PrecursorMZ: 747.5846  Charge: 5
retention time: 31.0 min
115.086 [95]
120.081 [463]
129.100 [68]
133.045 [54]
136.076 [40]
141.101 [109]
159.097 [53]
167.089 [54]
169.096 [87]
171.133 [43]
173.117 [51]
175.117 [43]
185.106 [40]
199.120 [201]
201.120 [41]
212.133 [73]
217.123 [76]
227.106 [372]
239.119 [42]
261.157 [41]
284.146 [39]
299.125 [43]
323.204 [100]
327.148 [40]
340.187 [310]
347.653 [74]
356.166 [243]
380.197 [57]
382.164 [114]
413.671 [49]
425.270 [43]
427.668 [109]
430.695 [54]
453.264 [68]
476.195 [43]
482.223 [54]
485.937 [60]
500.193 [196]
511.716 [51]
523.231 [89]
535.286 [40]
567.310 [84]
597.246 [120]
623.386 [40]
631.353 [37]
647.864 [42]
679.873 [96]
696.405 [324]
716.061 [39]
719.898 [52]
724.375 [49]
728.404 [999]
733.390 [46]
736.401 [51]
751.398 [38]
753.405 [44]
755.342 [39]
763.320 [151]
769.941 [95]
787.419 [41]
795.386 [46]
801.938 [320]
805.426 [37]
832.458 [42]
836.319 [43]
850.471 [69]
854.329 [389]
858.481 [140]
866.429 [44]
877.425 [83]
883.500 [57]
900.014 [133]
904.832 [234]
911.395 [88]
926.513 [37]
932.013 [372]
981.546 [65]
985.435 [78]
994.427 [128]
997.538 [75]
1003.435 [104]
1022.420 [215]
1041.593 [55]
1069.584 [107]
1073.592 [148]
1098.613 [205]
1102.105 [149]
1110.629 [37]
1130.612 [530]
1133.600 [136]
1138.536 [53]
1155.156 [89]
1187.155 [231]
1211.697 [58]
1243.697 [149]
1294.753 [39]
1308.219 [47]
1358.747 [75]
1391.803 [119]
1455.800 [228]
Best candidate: THTC(cam)PPC(cam)PAPELLGGPSVFLFPPKPK(cam)DTLM(ox)ISR, possible or THTC(cam)PPC(cam)PAPELLGGPSVFLFPPKPKD(cam)TLM(ox)ISR, unlikely
The doubt is over which residue is modified.
Measured neutral mass: 3732.887 Da
Peak identities, assuming the first:
* 120.081 = imm(F)
* 133.045 = imm(C(cam))
* 141.101 = PA-CO internal
* 169.096 = PA internal
* 175.117 = y1
* 299.125 = b5 2+
* 340.187 = PEL internal
* 347.653 = b6 2+
* 427.668 = b7 2+
* 476.195 = b8 2+
* 485.937 = y12 3+
* 500.193 = b4
* 511.716 = b9 2+
* 523.231 = PPC(cam)PA internal
* 567.310 = PELLGG internal
* 597.246 = b5
* 631.353 = y10 2+
* 679.873 = y11 2+
* 696.405 = y12-CH4SO 2+
* 716.061 = y18 3+
* 719.898 = y12-NH3 2+
* 728.404 = y12 2+
* 736.401 = y6
* 769.941 = y13-CH4SO 2+
* 801.938 = y13 2+
* 836.319 = b7-H2O
* 854.329 = b7
* 858.481 = y14 2+
* 900.014 = y15-CH4SO 2+
* 904.832 = y24 3+
* 932.013 = y15 2+
* 981.546 = y16 2+
* 994.427 = a9
* 1022.420 = b9
* 1041.593 = y18-CH4SO 2+
* 1073.592 = y18 2+
* 1098.613 = y20-CH4SO 2+
* 1102.105 = y19 2+
* 1130.612 = y20 2+
* 1133.600 = y9
* 1155.156 = y21-CH4SO 2+
* 1187.155 = y21 2+
* 1211.697 = y22-CH4SO 2+
* 1243.697 = y22 2+
* 1294.753 = y11-CH4SO
* 1308.219 = y23 2+
* 1358.747 = y11
* 1391.803 = y12-CH4SO
* 1455.800 = y12

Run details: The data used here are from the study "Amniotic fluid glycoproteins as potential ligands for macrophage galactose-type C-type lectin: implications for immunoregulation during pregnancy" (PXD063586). organism=Homo sapiens. Protein digestion was performed with trypsin. Acquisition was done on Orbitrap Exploris 480.